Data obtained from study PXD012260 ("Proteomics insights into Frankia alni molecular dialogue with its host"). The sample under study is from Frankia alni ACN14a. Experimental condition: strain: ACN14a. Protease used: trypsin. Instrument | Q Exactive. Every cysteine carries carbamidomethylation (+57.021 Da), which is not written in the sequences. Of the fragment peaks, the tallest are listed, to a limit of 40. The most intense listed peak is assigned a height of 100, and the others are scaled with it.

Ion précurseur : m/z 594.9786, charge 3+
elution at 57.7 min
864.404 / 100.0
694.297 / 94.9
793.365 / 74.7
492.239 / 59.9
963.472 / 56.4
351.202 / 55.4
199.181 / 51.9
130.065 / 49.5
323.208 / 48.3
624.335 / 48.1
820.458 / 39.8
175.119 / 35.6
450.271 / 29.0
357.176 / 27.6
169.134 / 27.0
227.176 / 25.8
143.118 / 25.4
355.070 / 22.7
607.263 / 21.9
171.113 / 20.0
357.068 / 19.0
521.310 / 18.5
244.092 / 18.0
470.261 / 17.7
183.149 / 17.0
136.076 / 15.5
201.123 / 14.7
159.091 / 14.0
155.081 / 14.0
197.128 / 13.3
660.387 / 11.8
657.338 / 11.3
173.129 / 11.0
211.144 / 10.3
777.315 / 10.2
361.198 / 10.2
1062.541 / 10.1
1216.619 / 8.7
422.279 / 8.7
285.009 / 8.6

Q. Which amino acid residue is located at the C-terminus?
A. Arginine, symbol R.

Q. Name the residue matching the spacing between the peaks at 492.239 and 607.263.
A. The gap equals 115.024 and corresponds to aspartate (D), which has a residue mass of 115.027.

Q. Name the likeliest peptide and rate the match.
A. ILDGAPGPVVAVSDWMR
Chance of being right: 0.99
Runners-up: none in contention

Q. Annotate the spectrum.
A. 143.118 (internal VA-CO), 155.081 (internal PG), 159.091 (Imm-W), 169.134 (internal PV-CO), 171.113 (internal VA), 175.119 (y1), 197.128 (internal PV), 199.181 (a2), 227.176 (b2), 244.092 (internal DGA), 351.202 (internal PGPV), 357.176 (internal LDGA), 450.271 (internal PGPVV), 470.261 (b5), 492.239 (y3), 521.310 (internal PGPVVA), 607.263 (y4), 624.335 (b7), 657.338 (y12++), 694.297 (y5), 793.365 (y6), 820.458 (b9), 864.404 (y7), 963.472 (y8), 1062.541 (y9), 1216.619 (y11)

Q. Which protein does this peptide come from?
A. Pyruvate dehydrogenase E1 component (aceE, Q0RFQ0), residues 827 to 843.

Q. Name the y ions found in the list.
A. y1, y3, y4, y5, y6, y7, y8, y9, y11 and y12.

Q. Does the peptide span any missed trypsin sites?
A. Zero.

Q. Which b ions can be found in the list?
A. b2, b5, b7 and b9.